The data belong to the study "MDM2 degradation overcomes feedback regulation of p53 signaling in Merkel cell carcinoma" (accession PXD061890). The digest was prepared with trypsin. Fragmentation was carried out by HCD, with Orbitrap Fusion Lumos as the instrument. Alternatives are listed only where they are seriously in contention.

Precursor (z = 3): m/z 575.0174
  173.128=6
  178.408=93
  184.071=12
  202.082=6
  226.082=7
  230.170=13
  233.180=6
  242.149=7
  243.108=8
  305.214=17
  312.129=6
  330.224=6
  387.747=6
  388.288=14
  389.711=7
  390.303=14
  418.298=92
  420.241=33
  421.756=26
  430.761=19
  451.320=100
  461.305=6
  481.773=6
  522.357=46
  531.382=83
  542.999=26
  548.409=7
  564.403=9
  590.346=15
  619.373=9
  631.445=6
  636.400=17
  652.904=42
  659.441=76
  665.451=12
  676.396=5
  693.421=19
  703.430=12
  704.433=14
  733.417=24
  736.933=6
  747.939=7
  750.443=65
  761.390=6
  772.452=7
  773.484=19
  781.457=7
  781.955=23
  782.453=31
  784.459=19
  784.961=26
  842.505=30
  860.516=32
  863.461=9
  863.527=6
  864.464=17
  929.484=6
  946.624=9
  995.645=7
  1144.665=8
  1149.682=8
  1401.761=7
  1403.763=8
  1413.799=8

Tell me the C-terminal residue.
Lysine, K.

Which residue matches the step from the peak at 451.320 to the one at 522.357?
Taking the difference yields 71.037, in agreement with alanine (A), residue mass 71.037.

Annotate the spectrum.
451.320 [y1 +K[+304.2071]]; 522.357 [y2 +A]; 636.400 [y3 +N]; 693.421 [y4 +G]; 750.443 [y5 +G]; 863.527 [y6 +L]; 418.298 [b1 +[+304.2071]-I]; 531.382 [b2 +L]; 659.441 [b3 +Q]; 773.484 [b4 +N]; 860.516 [b5 +S]; 619.373 [y3-NH3]; 676.396 [y4-NH3]; 733.417 [y5-NH3]; 842.505 [b5-H2O]; 390.303 [a1]; 631.445 [a3]; 184.071 [NS-H2O internal]; 202.082 [NS internal]; 242.149 [LQ internal]; 243.108 [QN internal]; 305.214 [cleaved tag]

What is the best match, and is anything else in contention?
[+304.2071]-ILQNSLGGNAK[+304.2071] - near certain, 99%

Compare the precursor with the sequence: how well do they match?
A theoretical m/z of 575.0168 puts the error at +1.1 ppm.

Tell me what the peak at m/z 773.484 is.
You are looking at b4 at m/z 773.484, which corresponds to the first 4 residues (ILQN), charge 1+.